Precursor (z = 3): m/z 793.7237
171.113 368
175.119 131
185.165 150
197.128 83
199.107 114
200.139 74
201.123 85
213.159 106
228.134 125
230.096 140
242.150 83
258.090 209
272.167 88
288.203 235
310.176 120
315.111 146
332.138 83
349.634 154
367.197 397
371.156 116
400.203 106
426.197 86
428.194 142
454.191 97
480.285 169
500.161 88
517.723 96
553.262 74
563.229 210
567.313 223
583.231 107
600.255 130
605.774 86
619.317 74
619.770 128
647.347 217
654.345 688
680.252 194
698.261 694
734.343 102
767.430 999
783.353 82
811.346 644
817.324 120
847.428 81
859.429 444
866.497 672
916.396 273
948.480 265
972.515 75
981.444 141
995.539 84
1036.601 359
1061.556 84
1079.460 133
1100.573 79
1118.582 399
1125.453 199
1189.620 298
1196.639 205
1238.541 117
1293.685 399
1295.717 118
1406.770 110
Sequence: [+57.0215]-AVPTGDMEDLPC[+57.0215]GLVLSSIGYK (prob. 60%)
Peak annotations: {"310.176": "y2 +YK", "367.197": "y3 +G", "480.285": "y4 +I", "567.313": "y5 +S", "654.345": "y6 +S", "767.430": "y7 +L", "866.497": "y8 +V", "1036.601": "y10 +GL", "1196.639": "y11 +C[+57.0215]", "1293.685": "y12 +P", "647.347": "y12++", "1406.770": "y13 +L", "228.134": "b2 +[+57.0215]-AV", "200.139": "a2", "315.111": "PC[+57.0215]G internal", "371.156": "PTGD internal", "428.194": "LPC[+57.0215]G internal"}

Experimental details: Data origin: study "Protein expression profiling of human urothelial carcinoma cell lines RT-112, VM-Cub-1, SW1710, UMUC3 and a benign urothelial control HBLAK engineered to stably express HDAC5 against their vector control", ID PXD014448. Organism: Homo sapiens. Recorded for this sample: strain: RT-112; material: cultured cells; genotype: HDAC5 overexpression (lentiviral); health: urothelial carcinoma; medium: DMEM GlutaMAX with 10% fetal calf serum. The protease here was trypsin. Note that the data were acquired on Q Exactive with HCD fragmentation.